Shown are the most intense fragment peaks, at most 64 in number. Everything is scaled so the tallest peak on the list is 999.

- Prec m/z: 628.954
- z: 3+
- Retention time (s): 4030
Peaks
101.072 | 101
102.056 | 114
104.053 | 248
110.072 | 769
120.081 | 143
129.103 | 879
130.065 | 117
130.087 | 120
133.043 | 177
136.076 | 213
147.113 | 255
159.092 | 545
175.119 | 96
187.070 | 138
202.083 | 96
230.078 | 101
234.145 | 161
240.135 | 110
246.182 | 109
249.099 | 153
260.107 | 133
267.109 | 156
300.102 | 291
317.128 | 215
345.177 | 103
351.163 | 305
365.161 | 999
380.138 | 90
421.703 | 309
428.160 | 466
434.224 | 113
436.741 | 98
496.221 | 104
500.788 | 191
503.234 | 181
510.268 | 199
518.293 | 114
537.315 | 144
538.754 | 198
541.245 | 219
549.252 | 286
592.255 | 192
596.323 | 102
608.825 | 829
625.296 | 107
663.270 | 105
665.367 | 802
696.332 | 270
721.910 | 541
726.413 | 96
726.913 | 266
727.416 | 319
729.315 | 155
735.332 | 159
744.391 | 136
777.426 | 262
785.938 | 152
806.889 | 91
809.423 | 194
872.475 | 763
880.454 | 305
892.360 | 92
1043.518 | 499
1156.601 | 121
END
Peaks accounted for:
147.113: y1
596.323: y4
230.078: b2
892.360: b8
129.103: y1-H2O
130.087: y1-NH3
202.083: a2
104.053: imm(M)
120.081: imm(F)
136.076: imm(Y)
159.092: imm(W)
Peptide call: NDGNYRGDPNWFMK[Carbamyl]K
Certainty: 0.35
Close rivals: something unlisted 0.65
Measured neutral mass: 1883.840 Da

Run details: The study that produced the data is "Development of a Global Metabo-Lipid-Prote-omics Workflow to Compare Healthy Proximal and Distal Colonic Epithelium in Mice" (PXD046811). This sample is of Mus musculus origin. The sample: genotype: wild type; health: healthy. Protein digestion was performed with trypsin. Instrument: Q Exactive HF-X, HCD.